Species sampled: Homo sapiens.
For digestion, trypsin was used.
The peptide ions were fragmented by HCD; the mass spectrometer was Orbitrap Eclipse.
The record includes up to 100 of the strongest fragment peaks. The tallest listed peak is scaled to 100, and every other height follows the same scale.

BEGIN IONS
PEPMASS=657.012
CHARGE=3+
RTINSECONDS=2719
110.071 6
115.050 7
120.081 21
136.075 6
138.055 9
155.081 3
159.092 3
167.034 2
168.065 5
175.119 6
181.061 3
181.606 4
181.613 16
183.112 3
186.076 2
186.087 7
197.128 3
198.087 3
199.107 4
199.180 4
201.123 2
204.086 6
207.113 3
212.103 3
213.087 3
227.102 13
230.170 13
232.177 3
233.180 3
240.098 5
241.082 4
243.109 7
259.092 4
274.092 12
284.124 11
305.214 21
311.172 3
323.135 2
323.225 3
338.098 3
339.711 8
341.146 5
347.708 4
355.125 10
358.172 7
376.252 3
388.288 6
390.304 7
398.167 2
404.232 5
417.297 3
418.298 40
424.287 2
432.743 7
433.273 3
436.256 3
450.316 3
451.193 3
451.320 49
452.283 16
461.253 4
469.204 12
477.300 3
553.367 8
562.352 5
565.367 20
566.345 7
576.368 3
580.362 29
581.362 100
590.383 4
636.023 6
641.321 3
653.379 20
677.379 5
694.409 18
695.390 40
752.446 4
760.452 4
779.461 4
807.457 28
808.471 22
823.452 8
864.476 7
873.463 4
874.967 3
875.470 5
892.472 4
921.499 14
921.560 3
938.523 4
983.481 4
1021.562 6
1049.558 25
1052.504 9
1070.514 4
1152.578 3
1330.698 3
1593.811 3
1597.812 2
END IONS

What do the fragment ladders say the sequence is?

A precursor at m/z 657.012 with charge 3+ means a neutral mass of 1968.014 Da.

y-ion series, C-terminus onward, starting at 19.018 (water plus a proton):
y1 451.320: +432.302 = K(+304.21)
y2 566.345: +115.025 = D
y3 653.379: +87.034 = S
y4 752.446: +99.067 = V
Delta (MH+ - last y): 1216.58 = residues left unassigned

From a start of one proton (1.007), the b ions read from the N-terminal end:
b1 452.283: +451.276 = F with the terminal +304.21
b2 565.367: +113.084 = L/I
b3 694.409: +129.042 = E
b4 823.452: +129.043 = E
b5 983.481: +160.029 = C(+57.02)
b6 1070.514: +87.033 = S

Between the cleavages of b 1070.514 and y 752.446, by the precursor mass: 147.07 = F

The peptide (tmtpro)-FIEEC(cam)SFVSDK(tmtpro) is the match, with a theoretical mass of 1968.016 Da. The steps do not tell L from I, so the letters chosen there are not shown by the ladders.

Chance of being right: 0.99
What each peak is: y1 at 451.320, y2 at 566.345, y3 at 653.379, y4 at 752.446, b1 at 452.283, b2 at 565.367, b3 at 694.409, b4 at 823.452, b5 at 983.481, b6 at 1070.514, b6-H2O at 1052.504, a1 at 424.287, F immonium at 120.081, intact tag at 305.214